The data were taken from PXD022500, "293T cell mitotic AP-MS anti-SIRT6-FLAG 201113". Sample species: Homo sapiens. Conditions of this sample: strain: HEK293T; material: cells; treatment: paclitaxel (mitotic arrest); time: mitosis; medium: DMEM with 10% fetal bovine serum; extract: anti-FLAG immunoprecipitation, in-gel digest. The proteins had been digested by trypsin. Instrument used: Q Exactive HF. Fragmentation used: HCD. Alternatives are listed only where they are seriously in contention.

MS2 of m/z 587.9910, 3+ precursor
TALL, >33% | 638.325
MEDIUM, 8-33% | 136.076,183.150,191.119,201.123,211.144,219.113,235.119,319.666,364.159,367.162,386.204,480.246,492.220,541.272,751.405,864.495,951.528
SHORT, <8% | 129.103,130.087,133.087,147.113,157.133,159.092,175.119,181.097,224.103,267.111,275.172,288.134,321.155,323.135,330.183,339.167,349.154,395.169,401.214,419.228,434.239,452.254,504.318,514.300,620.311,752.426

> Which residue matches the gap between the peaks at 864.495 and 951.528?
Gap 87.033: serine (S), residue mass 87.032.

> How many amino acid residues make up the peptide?
16 residues.

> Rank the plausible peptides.
(-17.03)-QGTPLIAFSLLPHEQK
Confidence: 0.99

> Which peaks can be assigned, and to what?
y1 147.113 | y2 275.172 | y4 541.272 | y5 638.325 | y5++ 319.666 | y6 751.405 | y7 864.495 | y8 951.528 | b4 367.162 | b5 480.246 | y1-H2O 129.103 | y1-NH3 130.087 | y3-H2O 386.204 | y5-H2O 620.311 | b4-H2O 349.154 | a4 339.167 | internal PL-CO 183.150 | internal AF-CO 191.119 | internal SL 201.123 | internal PL 211.144 | internal AF 219.113 | internal PH 235.119 | internal HE 267.111 | internal PHE 364.159 | internal HEQ 395.169 | internal IAFS 419.228 | internal PHEQ 492.220

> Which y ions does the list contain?
y1, y2, y4, y5, y6, y7 and y8.